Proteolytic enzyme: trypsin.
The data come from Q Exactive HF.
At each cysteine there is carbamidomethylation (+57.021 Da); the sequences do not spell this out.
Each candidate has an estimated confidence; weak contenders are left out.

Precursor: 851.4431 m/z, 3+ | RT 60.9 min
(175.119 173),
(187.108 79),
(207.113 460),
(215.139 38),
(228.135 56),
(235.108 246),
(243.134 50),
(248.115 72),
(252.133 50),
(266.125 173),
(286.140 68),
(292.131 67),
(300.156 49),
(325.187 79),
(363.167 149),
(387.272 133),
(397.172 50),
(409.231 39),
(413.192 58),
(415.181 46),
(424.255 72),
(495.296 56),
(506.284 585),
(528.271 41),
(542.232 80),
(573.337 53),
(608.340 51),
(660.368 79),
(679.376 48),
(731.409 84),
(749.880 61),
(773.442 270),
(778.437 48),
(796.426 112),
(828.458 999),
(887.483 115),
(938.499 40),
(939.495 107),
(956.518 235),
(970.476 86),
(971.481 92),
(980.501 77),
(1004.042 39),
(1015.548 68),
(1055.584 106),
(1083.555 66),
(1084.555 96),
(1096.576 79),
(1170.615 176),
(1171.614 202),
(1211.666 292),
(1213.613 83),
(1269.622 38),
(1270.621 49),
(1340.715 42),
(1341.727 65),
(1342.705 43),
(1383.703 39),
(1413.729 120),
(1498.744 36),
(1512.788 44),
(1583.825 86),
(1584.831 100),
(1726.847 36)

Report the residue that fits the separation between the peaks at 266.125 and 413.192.
Delta = 147.067; match: phenylalanine (F) (residue mass 147.068).

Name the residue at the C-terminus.
Arginine, i.e. R.

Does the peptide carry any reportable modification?
No, none to report.

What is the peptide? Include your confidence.
GAHFEKGSGVLEGIDVQPASADVLR, almost certain, 99%

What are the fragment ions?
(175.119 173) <y1>,
(187.108 79) <none>,
(207.113 460) <none>,
(215.139 38) <none>,
(228.135 56) <none>,
(235.108 246) <none>,
(243.134 50) <none>,
(248.115 72) <b3-H2O>,
(252.133 50) <none>,
(266.125 173) <b3>,
(286.140 68) <int GID>,
(292.131 67) <none>,
(300.156 49) <int LEG>,
(325.187 79) <int VQP>,
(363.167 149) <none>,
(387.272 133) <y3>,
(397.172 50) <none>,
(409.231 39) <none>,
(413.192 58) <b4>,
(415.181 46) <int EGID>,
(424.255 72) <none>,
(495.296 56) <none>,
(506.284 585) <none>,
(528.271 41) <none>,
(542.232 80) <b5>,
(573.337 53) <y5>,
(608.340 51) <none>,
(660.368 79) <y6>,
(679.376 48) <none>,
(731.409 84) <y7>,
(749.880 61) <none>,
(773.442 270) <none>,
(778.437 48) <none>,
(796.426 112) <none>,
(828.458 999) <y8>,
(887.483 115) <none>,
(938.499 40) <y9-H2O>,
(939.495 107) <y9-NH3>,
(956.518 235) <y9>,
(970.476 86) <b10>,
(971.481 92) <b10 isotope>,
(980.501 77) <none>,
(1004.042 39) <none>,
(1015.548 68) <none>,
(1055.584 106) <y10>,
(1083.555 66) <b11>,
(1084.555 96) <none>,
(1096.576 79) <none>,
(1170.615 176) <y11>,
(1171.614 202) <y11 isotope>,
(1211.666 292) <none>,
(1213.613 83) <none>,
(1269.622 38) <b13>,
(1270.621 49) <b13 isotope>,
(1340.715 42) <y13>,
(1341.727 65) <y13 isotope>,
(1342.705 43) <none>,
(1383.703 39) <none>,
(1413.729 120) <none>,
(1498.744 36) <none>,
(1512.788 44) <none>,
(1583.825 86) <none>,
(1584.831 100) <none>,
(1726.847 36) <none>
Likely interfering peptide: AYQPSPGLGVAVSDPVQNPGLPPHR/3 at m/z 851.78, with b2 235.108, b3 363.167, y3 409.231, y4 506.284, y7 773.442, y8 887.483, y9 1015.548, y11 1211.666, y13 1413.729, y14 1512.788, y15 1583.825